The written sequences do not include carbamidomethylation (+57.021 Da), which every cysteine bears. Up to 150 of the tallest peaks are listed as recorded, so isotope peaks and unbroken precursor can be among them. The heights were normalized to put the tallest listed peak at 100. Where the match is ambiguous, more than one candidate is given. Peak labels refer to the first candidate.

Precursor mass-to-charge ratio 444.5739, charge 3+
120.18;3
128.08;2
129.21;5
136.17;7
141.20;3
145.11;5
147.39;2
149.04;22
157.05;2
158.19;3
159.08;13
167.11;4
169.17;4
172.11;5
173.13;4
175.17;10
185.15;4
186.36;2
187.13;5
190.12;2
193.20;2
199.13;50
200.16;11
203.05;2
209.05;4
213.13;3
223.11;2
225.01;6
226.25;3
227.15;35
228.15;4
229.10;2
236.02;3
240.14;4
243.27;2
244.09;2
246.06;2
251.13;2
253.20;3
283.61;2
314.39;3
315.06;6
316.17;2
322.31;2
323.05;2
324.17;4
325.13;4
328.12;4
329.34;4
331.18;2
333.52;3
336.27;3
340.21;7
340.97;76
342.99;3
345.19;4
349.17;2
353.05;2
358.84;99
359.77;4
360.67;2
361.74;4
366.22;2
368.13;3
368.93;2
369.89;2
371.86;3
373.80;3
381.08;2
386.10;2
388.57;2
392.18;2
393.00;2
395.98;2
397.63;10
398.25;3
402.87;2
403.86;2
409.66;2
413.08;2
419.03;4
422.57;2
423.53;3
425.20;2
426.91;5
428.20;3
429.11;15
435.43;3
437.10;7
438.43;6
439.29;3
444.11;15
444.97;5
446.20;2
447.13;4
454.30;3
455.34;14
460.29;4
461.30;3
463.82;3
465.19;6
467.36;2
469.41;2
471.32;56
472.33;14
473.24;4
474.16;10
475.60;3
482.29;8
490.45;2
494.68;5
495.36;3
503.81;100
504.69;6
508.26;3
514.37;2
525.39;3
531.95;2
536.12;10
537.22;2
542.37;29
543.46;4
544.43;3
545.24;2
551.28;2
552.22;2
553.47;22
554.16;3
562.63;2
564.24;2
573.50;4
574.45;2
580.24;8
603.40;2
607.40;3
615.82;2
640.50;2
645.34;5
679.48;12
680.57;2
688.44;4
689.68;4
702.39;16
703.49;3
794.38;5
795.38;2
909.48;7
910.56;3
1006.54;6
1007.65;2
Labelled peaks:
| m/z | ion |
|---|---|
| 175.17 | y1 +R |
| 471.32 | y4 +PQA |
| 542.37 | y5 +A |
| 679.48 | y6 +H |
| 794.38 | y7 +D |
| 397.63 | y7(2+) |
| 909.48 | y8 +D |
| 455.34 | y8(2+) |
| 1006.54 | y9 +P |
| 503.81 | y9(2+) |
| 553.47 | y10(2+) +V |
| 227.15 | b2 +LL |
| 199.13 | a2 |
| 472.33 | y4+i |
| 543.46 | y5+i |
| 680.57 | y6+i |
| 795.38 | y7+i |
| 910.56 | y8+i |
| 1007.65 | y9+i |
Possible identities: {"LLVPDDHAPQAR": 0.99}
Chemical formula: C58H94N18O18
Mass error: +0.4 ppm
Explained intensity: 36%
Bonds covered: 8 of 11
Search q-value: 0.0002

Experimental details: Organism of origin: Methylorubrum extorquens PA1. Sample conditions: strain: PA1; material: bacterial cells. Proteins were cut into peptides with trypsin. Instrument: Orbitrap Fusion (fragmentation by HCD). The fragment scans are low resolution (about ±0.5 m/z).